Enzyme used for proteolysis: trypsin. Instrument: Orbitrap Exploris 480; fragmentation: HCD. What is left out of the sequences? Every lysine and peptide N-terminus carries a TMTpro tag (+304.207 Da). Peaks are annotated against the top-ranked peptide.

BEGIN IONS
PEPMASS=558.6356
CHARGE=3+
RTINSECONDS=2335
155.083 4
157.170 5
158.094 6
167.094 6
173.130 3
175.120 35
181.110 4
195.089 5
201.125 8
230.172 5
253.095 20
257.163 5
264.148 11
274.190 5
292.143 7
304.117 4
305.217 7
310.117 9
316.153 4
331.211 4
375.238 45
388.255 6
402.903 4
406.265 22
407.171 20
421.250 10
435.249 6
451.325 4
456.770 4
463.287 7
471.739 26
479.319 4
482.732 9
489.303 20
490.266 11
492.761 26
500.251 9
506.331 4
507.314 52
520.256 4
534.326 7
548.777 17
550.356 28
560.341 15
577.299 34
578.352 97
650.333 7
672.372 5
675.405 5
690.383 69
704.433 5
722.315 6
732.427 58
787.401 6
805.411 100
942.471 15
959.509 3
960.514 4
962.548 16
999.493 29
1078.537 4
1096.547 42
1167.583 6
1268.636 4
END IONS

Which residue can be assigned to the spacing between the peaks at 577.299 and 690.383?
The two peaks differ by 113.084; this matches leucine or isoleucine (L/I), residue mass 113.084.

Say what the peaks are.
175.12,y1 +R
274.19,y2 +V
375.24,y3 +T
490.27,y4 +D
577.30,y5 +S
690.38,y6 +L
805.41,y7 +D
942.47,y8 +H
471.74,y8^2+
999.49,y9 +G
500.25,y9^2+
1096.55,y10 +P
548.78,y10^2+
1167.58,y11 +A
1268.64,y12 +T
406.27,b1 +T
507.31,b2 +T
578.35,b3 +A
675.41,b4 +P
732.43,b5 +G
435.25,b6^2+ +H
492.76,b7^2+ +D
650.33,b10^2+ +LSD
158.09,y1-NH3
257.16,y2-NH3
672.37,y6-H2O
787.40,y7-H2O
1078.54,y10-H2O
489.30,b2-H2O
560.34,b3-H2O
479.32,a2
550.36,a3
704.43,a5
155.08,int(PG)
167.09,int(GH-CO)
173.13,int(LS-CO)
195.09,int(GH)
201.13,int(LS)
253.10,int(HD)
292.14,int(PGH)
304.12,int(SDT)
310.12,int(GHD)
316.15,int(DLS)
407.17,int(PGHD)
520.26,int(PGHDL)
305.22,intact tag

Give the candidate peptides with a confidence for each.
TTAPGHDLSDTVR
Conf.: 0.99

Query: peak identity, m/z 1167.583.
m/z 1167.583 is assigned as y11, that is, the last 11 residues (APGHDLSDTVR), charge 1+.

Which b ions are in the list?
b1, b2, b3, b4, b5, b6, b7 and b10.

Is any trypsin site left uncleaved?
No missed sites.

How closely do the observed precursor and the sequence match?
Calc. m/z 558.6308, error +8.6 ppm.